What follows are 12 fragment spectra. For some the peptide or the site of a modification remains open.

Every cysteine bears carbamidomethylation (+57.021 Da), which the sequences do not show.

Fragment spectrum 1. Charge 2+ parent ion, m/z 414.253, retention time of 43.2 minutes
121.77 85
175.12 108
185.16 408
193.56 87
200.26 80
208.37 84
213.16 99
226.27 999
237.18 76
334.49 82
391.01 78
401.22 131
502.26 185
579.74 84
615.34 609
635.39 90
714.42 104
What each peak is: 175.12 -> y1, 401.22 -> y3, 502.26 -> y4, 615.34 -> y5, 714.42 -> y6, 213.16 -> b2, 185.16 -> a2
Possible identities:
#1 LVLTPER [95%]
Source protein: DUF1308 domain-containing protein (CHLRE_02g083400v5, A0A2K3E0S1)

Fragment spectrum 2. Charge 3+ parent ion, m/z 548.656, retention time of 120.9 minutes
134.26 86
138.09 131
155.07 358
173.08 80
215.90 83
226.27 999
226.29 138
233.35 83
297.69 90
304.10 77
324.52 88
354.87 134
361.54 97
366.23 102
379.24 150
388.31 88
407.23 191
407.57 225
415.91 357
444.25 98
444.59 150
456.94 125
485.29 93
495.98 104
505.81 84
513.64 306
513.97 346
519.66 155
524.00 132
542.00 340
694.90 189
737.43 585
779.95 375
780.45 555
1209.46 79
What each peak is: no ion series assigned
Possible identities: not identified

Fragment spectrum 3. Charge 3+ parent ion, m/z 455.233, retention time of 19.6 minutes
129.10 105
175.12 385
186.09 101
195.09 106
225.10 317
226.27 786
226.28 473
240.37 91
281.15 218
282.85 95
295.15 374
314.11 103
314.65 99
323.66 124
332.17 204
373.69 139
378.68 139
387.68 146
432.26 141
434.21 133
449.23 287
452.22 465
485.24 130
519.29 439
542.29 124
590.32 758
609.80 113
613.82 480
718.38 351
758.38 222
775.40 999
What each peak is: 175.12 -> y1, 590.32 -> y6, 718.38 -> y8, 613.82 -> y14^2, 195.09 -> b2, 323.66 -> b7^2, 387.68 -> b9^2, 314.65 -> b7-18^2, 378.68 -> b9-18^2, 449.23 -> p-18^3
Possible identities:
#1 HGGSHVAAGTAAATR [70%]
#2 other [30%]

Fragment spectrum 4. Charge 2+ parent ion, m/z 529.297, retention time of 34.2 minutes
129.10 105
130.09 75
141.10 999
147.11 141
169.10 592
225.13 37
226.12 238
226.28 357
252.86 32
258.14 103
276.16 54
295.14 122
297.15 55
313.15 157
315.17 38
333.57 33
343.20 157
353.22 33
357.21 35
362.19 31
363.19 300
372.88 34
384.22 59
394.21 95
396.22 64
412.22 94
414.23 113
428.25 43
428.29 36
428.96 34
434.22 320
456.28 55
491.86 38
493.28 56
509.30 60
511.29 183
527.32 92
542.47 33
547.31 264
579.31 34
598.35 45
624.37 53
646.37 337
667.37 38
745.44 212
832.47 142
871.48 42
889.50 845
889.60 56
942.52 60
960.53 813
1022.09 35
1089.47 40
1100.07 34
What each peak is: no ion series assigned
Possible identities: unassigned

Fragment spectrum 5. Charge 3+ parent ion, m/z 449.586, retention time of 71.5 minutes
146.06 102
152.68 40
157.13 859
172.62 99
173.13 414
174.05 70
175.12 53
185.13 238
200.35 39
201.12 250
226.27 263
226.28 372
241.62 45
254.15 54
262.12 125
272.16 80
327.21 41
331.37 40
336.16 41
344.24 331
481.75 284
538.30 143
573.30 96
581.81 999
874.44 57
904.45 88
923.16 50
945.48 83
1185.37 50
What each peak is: 175.12 -> y1, 481.75 -> y8^2, 538.30 -> y9^2, 581.81 -> y10^2, 185.13 -> b2, 272.16 -> b3, 874.44 -> b8, 327.21 -> y3-18, 945.48 -> y8-17, 573.30 -> y10-17^2, 254.15 -> b3-18, 157.13 -> a2, 173.13 -> internal SI-28, 201.12 -> internal SI
Possible identities:
#1 IASIM(+15.99)ENVKVAR [80%]
#2 other [20%]

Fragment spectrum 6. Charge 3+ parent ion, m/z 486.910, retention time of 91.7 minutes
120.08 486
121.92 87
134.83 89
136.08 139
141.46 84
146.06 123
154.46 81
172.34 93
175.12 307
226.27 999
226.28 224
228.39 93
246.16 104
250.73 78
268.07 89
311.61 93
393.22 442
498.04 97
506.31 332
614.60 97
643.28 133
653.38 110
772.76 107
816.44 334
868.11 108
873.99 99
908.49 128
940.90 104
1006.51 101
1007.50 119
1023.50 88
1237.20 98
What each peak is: no ion series assigned
Possible identities: unknown

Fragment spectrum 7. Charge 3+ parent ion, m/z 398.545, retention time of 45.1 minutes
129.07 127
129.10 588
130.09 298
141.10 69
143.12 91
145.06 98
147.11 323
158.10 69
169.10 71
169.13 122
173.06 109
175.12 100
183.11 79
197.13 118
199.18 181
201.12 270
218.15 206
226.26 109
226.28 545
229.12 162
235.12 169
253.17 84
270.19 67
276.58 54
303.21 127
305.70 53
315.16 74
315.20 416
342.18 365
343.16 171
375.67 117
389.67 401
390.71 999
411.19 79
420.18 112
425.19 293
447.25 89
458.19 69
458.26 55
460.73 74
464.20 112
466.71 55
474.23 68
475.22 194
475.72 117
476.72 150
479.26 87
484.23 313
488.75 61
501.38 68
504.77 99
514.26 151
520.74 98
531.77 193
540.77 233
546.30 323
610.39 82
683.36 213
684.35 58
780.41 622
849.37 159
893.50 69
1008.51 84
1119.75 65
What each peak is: no ion series assigned
Possible identities: not identified

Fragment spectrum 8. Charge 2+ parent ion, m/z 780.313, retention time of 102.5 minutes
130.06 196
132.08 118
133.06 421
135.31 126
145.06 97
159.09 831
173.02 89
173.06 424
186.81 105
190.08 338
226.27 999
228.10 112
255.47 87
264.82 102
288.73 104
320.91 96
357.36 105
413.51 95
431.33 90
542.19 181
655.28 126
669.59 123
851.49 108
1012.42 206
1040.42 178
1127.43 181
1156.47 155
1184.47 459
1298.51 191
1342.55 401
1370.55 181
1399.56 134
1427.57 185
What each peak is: no ion series assigned
Possible identities: not identified

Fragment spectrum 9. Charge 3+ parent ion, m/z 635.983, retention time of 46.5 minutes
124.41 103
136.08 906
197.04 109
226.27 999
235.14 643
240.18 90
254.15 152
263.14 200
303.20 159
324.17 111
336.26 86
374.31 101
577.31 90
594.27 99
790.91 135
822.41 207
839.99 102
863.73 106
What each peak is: no ion series assigned
Possible identities: no reliable match

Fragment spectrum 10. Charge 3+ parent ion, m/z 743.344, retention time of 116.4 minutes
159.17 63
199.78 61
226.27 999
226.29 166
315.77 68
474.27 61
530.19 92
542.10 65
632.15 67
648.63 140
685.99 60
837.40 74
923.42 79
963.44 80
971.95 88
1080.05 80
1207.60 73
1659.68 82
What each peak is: no ion series assigned
Possible identities: none found

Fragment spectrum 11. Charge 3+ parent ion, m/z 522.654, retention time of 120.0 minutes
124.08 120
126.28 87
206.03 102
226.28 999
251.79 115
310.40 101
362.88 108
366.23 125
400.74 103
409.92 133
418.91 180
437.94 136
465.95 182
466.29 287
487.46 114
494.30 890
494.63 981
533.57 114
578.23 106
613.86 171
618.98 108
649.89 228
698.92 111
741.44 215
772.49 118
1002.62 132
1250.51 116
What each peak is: no ion series assigned
Possible identities: unidentified

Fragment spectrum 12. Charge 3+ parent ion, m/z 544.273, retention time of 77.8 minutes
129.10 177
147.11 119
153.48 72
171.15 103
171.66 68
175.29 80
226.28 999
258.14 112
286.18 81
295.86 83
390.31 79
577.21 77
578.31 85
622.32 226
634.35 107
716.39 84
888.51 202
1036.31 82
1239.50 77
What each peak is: no ion series assigned
Possible identities: unknown

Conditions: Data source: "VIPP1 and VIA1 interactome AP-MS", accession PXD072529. The study covers Synechocystis sp. PCC 6803 and Chlamydomonas reinhardtii. The study identifies interaction partners of the chloroplast protein VIA1 and the thylakoid remodelling factor VIPP1, using FLAG and anti-VIPP1 co-immunoprecipitation with mass spectrometry in Chlamydomonas reinhardtii under standard and high light, in wild type and via1 backgrounds, with bead-only or untagged controls. A FLAG IP of a tagged VIA1 ortholog in Synechocystis sp. PCC 6803 tests conservation. Digitonin lysis, anti-VIPP1 (Protein A Dynabeads) or anti-FLAG M2 immunoprecipitation, SDS-PAGE, in-gel reduction, alkylation and trypsin digestion; nano-LC C18 with Orbitrap Exploris 480 FAIMS DDA or Orbitrap Astral DIA. Experimental condition: extract: co-immunoprecipitation eluate, in-gel trypsin digest. Digest: trypsin. Fragmentation was carried out by HCD.